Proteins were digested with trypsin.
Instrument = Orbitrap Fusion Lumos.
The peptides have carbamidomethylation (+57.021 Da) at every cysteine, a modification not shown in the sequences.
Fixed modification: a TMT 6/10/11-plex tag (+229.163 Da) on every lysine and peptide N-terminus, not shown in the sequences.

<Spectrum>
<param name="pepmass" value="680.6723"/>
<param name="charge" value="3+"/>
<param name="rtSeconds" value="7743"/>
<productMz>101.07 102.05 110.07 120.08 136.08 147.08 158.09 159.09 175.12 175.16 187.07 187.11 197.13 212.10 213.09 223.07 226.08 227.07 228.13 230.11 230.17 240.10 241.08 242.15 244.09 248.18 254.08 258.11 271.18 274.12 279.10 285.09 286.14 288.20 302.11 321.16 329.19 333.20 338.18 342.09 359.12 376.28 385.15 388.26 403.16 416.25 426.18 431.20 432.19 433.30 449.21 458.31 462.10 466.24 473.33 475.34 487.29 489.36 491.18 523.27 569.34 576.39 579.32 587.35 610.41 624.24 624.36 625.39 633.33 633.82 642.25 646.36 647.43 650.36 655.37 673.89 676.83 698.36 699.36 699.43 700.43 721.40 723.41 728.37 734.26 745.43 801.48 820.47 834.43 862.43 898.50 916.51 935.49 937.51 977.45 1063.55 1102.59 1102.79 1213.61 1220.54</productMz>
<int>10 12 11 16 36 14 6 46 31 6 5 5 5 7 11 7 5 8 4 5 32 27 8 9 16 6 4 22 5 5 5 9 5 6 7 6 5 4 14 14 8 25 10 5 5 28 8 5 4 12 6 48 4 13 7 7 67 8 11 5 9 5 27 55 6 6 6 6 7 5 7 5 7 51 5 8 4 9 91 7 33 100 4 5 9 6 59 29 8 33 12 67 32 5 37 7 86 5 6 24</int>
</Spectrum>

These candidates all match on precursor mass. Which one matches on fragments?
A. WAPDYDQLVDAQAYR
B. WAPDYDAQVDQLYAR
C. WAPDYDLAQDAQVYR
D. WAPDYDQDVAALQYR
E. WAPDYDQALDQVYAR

Candidate D. How many b and y ions match? 9 for A, 8 for B, 8 for C, 15 for D and 8 for E.

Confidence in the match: secure
Fragment matches: imm(Q) = 101.07, imm(Y) = 136.08, y1-NH3 = 158.09, imm(W) = 159.09, y1 = 175.12, internal-PD = 213.09, whole tag = 230.17, internal-LQ = 242.15, internal-DQ = 244.09, internal-DY = 279.10, internal-DVA = 286.14, y2-NH3 = 321.16, y2 = 338.18, internal-DQD = 359.12, a1 = 388.26, b1 = 416.25, y3-NH3 = 449.21, y3 = 466.24, b2 = 487.29, internal-PDYD = 491.18, y9-H2O 2+ = 523.27, y4 = 579.32, y5-NH3 = 633.33, y5 = 650.36, b4 = 699.36, y6 = 721.40, internal-PDYDQD = 734.26, y7 = 820.47, a5 = 834.43, b5 = 862.43, y8 = 935.49, b6 = 977.45, y9 = 1063.55, b8 = 1220.54